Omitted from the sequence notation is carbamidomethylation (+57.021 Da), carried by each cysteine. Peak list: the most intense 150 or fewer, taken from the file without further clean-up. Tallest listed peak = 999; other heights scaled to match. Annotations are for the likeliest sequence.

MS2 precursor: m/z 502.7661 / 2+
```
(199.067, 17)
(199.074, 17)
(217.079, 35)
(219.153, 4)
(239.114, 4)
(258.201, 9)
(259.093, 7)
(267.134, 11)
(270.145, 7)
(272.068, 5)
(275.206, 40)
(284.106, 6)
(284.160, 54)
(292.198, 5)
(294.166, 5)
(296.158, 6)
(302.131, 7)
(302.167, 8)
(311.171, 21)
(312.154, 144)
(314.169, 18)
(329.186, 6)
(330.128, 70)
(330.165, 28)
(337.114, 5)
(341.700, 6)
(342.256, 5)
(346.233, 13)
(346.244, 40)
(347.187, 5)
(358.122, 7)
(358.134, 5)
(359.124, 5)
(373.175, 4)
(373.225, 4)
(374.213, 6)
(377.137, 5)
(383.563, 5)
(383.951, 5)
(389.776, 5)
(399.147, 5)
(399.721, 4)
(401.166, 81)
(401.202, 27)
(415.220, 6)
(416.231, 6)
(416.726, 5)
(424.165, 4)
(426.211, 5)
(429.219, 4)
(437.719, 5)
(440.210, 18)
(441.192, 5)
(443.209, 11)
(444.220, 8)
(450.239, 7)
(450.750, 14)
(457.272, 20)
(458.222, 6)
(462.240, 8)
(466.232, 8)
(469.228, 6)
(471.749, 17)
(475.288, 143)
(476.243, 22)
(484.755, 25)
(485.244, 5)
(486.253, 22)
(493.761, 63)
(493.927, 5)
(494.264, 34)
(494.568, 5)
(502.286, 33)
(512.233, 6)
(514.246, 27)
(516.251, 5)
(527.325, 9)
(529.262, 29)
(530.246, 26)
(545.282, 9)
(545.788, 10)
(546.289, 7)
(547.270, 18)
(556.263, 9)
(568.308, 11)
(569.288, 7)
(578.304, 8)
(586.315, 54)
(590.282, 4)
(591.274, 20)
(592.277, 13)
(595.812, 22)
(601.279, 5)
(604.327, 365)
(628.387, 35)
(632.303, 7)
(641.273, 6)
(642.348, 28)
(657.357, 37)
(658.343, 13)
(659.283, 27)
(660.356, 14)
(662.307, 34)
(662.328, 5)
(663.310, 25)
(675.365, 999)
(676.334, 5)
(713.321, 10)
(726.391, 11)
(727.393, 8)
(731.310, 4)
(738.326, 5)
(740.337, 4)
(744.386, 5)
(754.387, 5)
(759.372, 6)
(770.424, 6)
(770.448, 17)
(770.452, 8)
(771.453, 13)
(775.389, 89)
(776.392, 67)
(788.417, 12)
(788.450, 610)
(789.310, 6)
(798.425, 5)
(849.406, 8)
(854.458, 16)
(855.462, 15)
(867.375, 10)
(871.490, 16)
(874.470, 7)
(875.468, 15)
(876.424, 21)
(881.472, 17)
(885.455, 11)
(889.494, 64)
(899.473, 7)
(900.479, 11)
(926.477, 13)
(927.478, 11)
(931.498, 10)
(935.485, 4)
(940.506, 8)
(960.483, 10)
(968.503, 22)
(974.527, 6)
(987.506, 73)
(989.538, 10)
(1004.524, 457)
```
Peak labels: 275.206 = y2 +KK, 346.244 = y3 +A, 475.288 = y4 +E, 604.327 = y5 +E, 675.365 = y6 +A, 788.450 = y7 +L, 889.494 = y8 +T, 217.079 = b2 +DT, 330.165 = b3 +L, 401.202 = b4 +A, 530.246 = b5 +E, 659.283 = b6 +E, 457.272 = y4-H2O, 586.315 = y5-H2O, 657.357 = y6-H2O, 658.343 = y6-NH3, 329.186 = y6-H2O++, 770.448 = y7-H2O, 871.490 = y8-H2O, 199.074 = b2-H2O, 312.154 = b3-H2O, 512.233 = b5-H2O, 641.273 = b6-H2O, 302.167 = a3, 493.761 = parent-H2O++, 1004.524 = parent, 259.093 = internal-EE, 296.158 = internal-LAE-H2O, 314.169 = internal-LAE, 330.128 = internal-AEE, 401.166 = internal-AEEA, 415.220 = internal-TLAE, 443.209 = internal-LAEE, 458.222 = internal-EEAK, 494.264 = parent-H2O++ 13C, 771.453 = y7-H2O 13C
Best candidate: DTLAEEAKK [0.99]
Modifications: none | Precursor mass error: -0.9 ppm | Intensity explained: 71% | Protein: Polar localization protein TipN (tipN, A0A0H3C899) | Protein positions: 472-480 | Taxon: Caulobacter vibrioides | Measured neutral mass: 1003.518 Da | Stretches of unproven order: none
Another precursor seems to contribute: KVLADEATR/2 at m/z 501.78, with 476.243 = y4, 591.274 = y5, 662.307 = y6, 727.393 = b7, 775.389 = y7

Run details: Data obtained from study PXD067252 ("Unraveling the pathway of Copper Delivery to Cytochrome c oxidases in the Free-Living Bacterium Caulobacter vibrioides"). Sample from Caulobacter vibrioides NA1000. The sample: strain: NA1000; material: whole cells. Proteolytic enzyme: trypsin. Instrument for these spectra: timsTOF Pro.